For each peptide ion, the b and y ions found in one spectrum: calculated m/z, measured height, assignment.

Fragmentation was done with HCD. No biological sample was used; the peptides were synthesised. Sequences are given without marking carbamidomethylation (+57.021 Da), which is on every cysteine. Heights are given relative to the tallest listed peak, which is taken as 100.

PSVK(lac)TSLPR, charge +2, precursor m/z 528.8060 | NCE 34
	{175.119, 96} (y1)
	{185.092, 60} (b2)
	{272.172, 32} (y2)
	{284.160, 19} (b3)
	{472.288, 46} (y4)
	{484.277, 18} (b4)
	{573.336, 83} (y5)
	{773.452, 73} (y6)
	{872.520, 79} (y7)
	{959.552, 100} (y8)

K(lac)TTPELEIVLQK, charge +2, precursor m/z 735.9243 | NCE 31
	{147.113, 45} (y1)
	{275.171, 26} (y2)
	{302.171, 81} (b2)
	{388.255, 21} (y3)
	{403.219, 65} (b3)
	{486.292, 3} (y8 2+)
	{487.324, 34} (y4)
	{534.819, 31} (y9 2+)
	{600.408, 8} (y5)
	{629.314, 3} (b5)
	{729.451, 4} (y6)
	{842.535, 18} (y7)
	{871.441, 5} (b7)
	{971.577, 2} (y8)
	{984.525, 6} (b8)
	{1068.630, 100} (y9)
	{1169.678, 50} (y10)
	{1270.725, 9} (y11)

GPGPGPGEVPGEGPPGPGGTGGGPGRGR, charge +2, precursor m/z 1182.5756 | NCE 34
	{155.081, 51} (b2)
	{175.119, 45} (y1)
	{212.103, 31} (b3)
	{309.156, 100} (b4)
	{366.177, 33} (b5)
	{463.230, 54} (b6)

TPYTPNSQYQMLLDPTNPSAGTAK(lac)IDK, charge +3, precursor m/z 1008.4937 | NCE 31
	{147.113, 72} (y1)
	{199.108, 55} (b2)
	{262.140, 39} (y2)
	{362.171, 23} (b3)
	{375.224, 75} (y3)
	{463.219, 55} (b4)
	{530.288, 15} (y10 2+)
	{575.340, 13} (y4)
	{587.309, 8} (y11 2+)
	{646.377, 18} (y5)
	{674.314, 5} (b6)
	{686.359, 65} (y13 2+)
	{747.425, 11} (y6)
	{761.346, 2} (b7)
	{800.415, 29} (y15 2+)
	{804.446, 57} (y7)
	{856.957, 7} (y16 2+)
	{875.483, 49} (y8)
	{889.405, 34} (b8)
	{922.477, 36} (y17 2+)
	{962.515, 10} (y9)
	{1052.468, 5} (b9)
	{1059.568, 100} (y10)
	{1132.067, 4} (y20 2+)
	{1173.611, 21} (y11)
	{1180.527, 7} (b10)
	{1274.659, 8} (y12)
	{1281.131, 9} (y23 2+)
	{1371.711, 32} (y13)
	{1381.671, 26} (b25 2+)
	{1424.651, 46} (b12)
	{1486.738, 24} (y14)
	{1599.822, 6} (y15)
	{1652.762, 38} (b14)
	{1964.906, 21} (b17)

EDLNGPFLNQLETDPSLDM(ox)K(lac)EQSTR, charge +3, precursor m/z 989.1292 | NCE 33
	{175.119, 85} (y1)
	{245.077, 70} (b2)
	{276.167, 35} (y2)
	{358.161, 21} (b3)
	{363.199, 100} (y3)
	{491.257, 91} (y4)
	{529.225, 16} (b5)
	{598.285, 18} (y9 2+)
	{620.300, 71} (y5)
	{690.327, 40} (y11 2+)
	{773.346, 17} (b7)
	{820.416, 72} (y6)
	{967.451, 52} (y7)
	{1082.478, 63} (y8)
	{1128.532, 17} (b10)
	{1282.594, 36} (y10)
	{1379.647, 58} (y11)

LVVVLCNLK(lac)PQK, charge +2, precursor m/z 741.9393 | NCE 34
	{147.113, 12} (y1)
	{213.160, 77} (b2)
	{275.171, 10} (y2)
	{312.228, 47} (b3)
	{372.224, 100} (y3)
	{411.297, 9} (b4)
	{524.381, 2} (b5)
	{572.340, 21} (y4)
	{684.411, 1} (b6)
	{685.424, 6} (y5)
	{799.467, 11} (y6)